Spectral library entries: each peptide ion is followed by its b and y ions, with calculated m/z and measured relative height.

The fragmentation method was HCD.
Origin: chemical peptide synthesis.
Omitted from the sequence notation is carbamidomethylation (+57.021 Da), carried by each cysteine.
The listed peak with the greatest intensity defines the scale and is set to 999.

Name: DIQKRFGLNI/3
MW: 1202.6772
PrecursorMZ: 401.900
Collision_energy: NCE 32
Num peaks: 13
132.102 680 y1
229.118 452 b2
246.145 78 y2
321.190 42 b5 2+
357.177 38 b3
423.235 228 b7 2+
479.777 275 b8 2+
485.272 47 b4
488.290 135 y8 2+
536.799 999 b9 2+
641.373 66 b5
845.463 371 b7
958.547 41 b8

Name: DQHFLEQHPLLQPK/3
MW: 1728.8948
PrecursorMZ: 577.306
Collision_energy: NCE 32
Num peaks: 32
147.113 85 y1
244.093 143 b2
244.166 737 y2
348.226 537 y6 2+
372.224 59 y3
381.152 420 b3
385.677 15 b6 2+
416.756 122 y7 2+
449.706 12 b7 2+
480.785 40 y8 2+
485.308 166 y4
518.236 167 b8 2+
528.220 206 b4
545.306 80 y9 2+
566.762 33 b9 2+
598.392 142 y5
601.848 182 y10 2+
623.304 144 b10 2+
641.304 128 b5
675.382 316 y11 2+
679.846 125 b11 2+
695.445 999 y6
743.912 245 y12 2+
770.347 169 b6
832.504 76 y7
898.405 218 b7
960.562 32 y8
1035.464 53 b8
1089.605 33 y9
1202.689 33 y10
1349.758 10 y11
1358.685 4 b11

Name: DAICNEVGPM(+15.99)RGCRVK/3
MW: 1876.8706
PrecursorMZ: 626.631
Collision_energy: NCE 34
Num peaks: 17
147.113 82 y1
187.071 467 b2
246.181 18 y2
300.155 179 b3
388.221 25 y6 2+
402.282 13 y3
460.186 23 b4
510.266 90 y8 2+
538.776 421 y9 2+
562.313 10 y4
588.310 342 y10 2+
619.334 49 y5
652.832 181 y11 2+
703.272 22 b6
709.853 539 y12 2+
789.869 999 y13 2+
846.411 177 y14 2+

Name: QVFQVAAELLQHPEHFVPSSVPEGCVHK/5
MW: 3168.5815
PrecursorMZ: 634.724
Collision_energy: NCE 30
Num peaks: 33
147.113 41 y1
228.134 126 b2
276.134 252 y7 3+
284.172 90 y2
300.650 20 y5 2+
375.203 134 b3
383.240 13 y3
399.529 52 y11 3+
413.697 942 y7 2+
463.232 14 y8 2+
503.261 93 b4
550.264 29 y10 2+
598.790 232 y11 2+
600.292 241 y5
602.330 119 b5
625.656 14 b16 3+
648.312 10 y17 3+
648.324 10 y12 2+
673.367 51 b6
729.335 203 y6
790.388 63 y14 2+
826.388 999 y7
864.447 39 b15 2+
873.446 34 b8
903.436 52 y16 2+
925.456 19 y8
937.981 16 b16 2+
986.531 13 b9
987.515 62 b17 2+
1012.488 47 y9
1099.520 43 y10
1196.573 178 y11
1471.734 13 y26 2+

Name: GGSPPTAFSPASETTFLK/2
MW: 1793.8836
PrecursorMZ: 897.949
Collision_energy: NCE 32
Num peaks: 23
147.113 103 y1
202.082 32 b3
260.197 130 y2
299.135 40 b4
396.188 19 b5
407.265 82 y3
497.235 30 b6
508.313 80 y4
568.273 134 b7
609.361 107 y5
715.341 72 b8
738.403 46 y6
748.885 70 y14 2+
797.412 999 y15 2+
802.373 47 b9
825.435 77 y7
896.472 28 y8
993.525 421 y9
1080.557 325 y10
1227.626 294 y11
1298.663 156 y12
1399.710 84 y13
1496.763 233 y14

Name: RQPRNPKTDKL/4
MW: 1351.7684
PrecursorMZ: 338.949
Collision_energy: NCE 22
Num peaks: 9
132.102 110 y1
260.197 160 y2
326.686 999 b5 2+
375.212 208 b6 2+
407.899 582 b10 3+
408.235 588 y7 2+
439.259 196 b7 2+
476.271 342 y4
547.297 144 b9 2+

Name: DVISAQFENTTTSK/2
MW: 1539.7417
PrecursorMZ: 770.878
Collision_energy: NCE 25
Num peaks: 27
147.113 72 y1
215.103 933 b2
234.145 138 y2
328.187 625 b3
335.193 173 y3
415.219 285 b4
436.240 166 y4
486.256 86 b5
528.254 76 y9 2+
537.288 95 y5
563.772 80 y10 2+
607.288 134 y11 2+
614.314 110 b6
651.331 227 y6
663.830 619 y12 2+
713.365 32 y13 2+
761.383 173 b7
780.373 429 y7
890.425 26 b8
927.442 828 y8
1004.468 12 b9
1055.500 629 y9
1105.516 36 b10
1126.537 435 y10
1206.564 11 b11
1213.570 999 y11
1326.654 104 y12

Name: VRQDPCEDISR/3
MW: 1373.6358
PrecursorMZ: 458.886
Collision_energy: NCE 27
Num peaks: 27
175.119 63 y1
188.121 11 y3 2+
192.621 5 b3 2+
245.635 6 y4 2+
250.135 125 b4 2+
256.177 53 b2
262.151 218 y2
298.661 133 b5 2+
310.156 2 y5 2+
375.235 296 y3
378.677 104 b6 2+
384.235 50 b3
390.171 17 y6 2+
438.698 310 y7 2+
443.198 60 b7 2+
490.262 670 y4
496.211 6 y8 2+
499.262 999 b4
500.711 33 b8 2+
596.315 244 b5
619.305 777 y5
638.291 57 y10 2+
756.346 133 b6
779.335 172 y6
876.388 38 y7
885.388 17 b7
1000.415 42 b8